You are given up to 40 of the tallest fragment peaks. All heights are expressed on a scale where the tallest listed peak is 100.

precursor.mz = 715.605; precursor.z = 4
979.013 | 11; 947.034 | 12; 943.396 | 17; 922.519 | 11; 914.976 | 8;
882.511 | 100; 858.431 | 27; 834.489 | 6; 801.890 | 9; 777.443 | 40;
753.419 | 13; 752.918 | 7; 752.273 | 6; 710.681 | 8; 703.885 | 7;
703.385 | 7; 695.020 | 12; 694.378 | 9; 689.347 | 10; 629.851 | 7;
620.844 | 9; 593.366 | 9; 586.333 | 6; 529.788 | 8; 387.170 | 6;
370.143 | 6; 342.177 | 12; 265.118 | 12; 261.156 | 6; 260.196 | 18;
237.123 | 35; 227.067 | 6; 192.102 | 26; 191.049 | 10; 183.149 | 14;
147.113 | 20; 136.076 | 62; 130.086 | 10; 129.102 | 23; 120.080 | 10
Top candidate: YTQDEDNTEPLPRHQLSEISFVLK (good, 90%)
Modified residues: none | Elemental formula: C126H195N33O43 | Calculated monoisotopic mass: 2858.4087 Da | Cleavages seen: 9 of 23 | Protein match: Protein MON2 homolog (LOC113498275, A0A7E5W0C2) | Species: Trichoplusia ni | Order taken from the database: Y1-T2, Q3-D6, N7-T8, P10-L11, P12-L16, S17-I19, S20-V22
Fragment assignments: imm. F at 120.080 | y1-H2O+ at 129.102 | y1-NH3+ at 130.086 | imm. Y at 136.076 | y1+ at 147.113 | a2+ at 237.123 | y2+ at 260.196 | b2+ at 265.118 | y5+ at 593.366 | y18+++ at 703.385 | b6+ at 752.273 | y13++ at 777.443 | y15++ at 882.511 | y8+ at 922.519 | y16++ at 947.034

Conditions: Organism of origin: Trichoplusia ni. Conditions of this sample: strain: High Five cells; material: purified recombinant human UBR4/KCMF1/CALM1 complex with copurified insect proteins; extract: HisTrap affinity and size-exclusion purification. The peptides come from proteins digested with trypsin. The spectra come from Orbitrap Exploris 480, and fragmentation was by HCD.